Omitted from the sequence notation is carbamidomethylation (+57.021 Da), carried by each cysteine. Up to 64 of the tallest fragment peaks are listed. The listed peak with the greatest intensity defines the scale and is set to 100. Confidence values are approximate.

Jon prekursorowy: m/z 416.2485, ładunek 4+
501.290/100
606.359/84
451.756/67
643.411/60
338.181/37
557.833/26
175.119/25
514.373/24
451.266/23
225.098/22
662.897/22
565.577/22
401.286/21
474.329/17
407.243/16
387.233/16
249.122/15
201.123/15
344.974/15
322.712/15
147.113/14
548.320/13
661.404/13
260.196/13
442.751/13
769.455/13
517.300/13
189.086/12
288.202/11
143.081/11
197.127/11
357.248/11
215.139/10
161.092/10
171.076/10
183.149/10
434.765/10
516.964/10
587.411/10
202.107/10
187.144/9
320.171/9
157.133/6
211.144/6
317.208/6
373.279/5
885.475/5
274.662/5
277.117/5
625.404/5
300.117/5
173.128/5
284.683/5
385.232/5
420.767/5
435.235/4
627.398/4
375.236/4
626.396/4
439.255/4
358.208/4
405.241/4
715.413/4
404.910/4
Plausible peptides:
- ISHLPLVEELRSLR	0.99
PTMs: none; Elemental formula: C74H128N22O21; Monoisotopic mass: 1660.9624 Da; Mass error: +1.5 ppm; Cleavages seen: 12 of 13; Protein: DNA replication licensing factor MCM2 (MCM2, P49736); Protein positions: 285-298; Organism: Homo sapiens; Precursor neutral mass: 1660.965 Da; Order taken from the database: L10-R11
Marked peaks: 501.290 [y8^2+]; 606.359 [y10^2+]; 451.756 [y7^2+]; 338.181 [b3]; 557.833 [y9^2+]; 175.119 [y1]; 451.266 [b4]; 225.098 [internal-SH]; 662.897 [y11^2+]; 387.233 [y6^2+]; 201.123 [b2]; 322.712 [y5^2+]; 548.320 [b5]; 661.404 [b6]; 442.751 [y7-18^2+]; 517.300 [y13^3+ 13C]; 288.202 [y2]; 183.149 [internal-LP-28]; 516.964 [y13^3+]; 320.171 [b3-18]; 211.144 [internal-LP]; 885.475 [y7-17]; 274.662 [b5^2+]; 173.128 [a2]; 435.235 [internal-SHLP]; 627.398 [y5-17]; 375.236 [y3]; 439.255 [internal-PLVE]; 358.208 [y3-17]

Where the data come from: The specimen is from Homo sapiens. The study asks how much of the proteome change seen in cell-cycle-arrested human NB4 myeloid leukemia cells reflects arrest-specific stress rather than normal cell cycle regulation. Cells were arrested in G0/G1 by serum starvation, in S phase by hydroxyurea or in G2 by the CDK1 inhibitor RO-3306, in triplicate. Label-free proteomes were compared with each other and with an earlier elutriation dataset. The enzyme used for digestion was trypsin. The fragments were produced by HCD.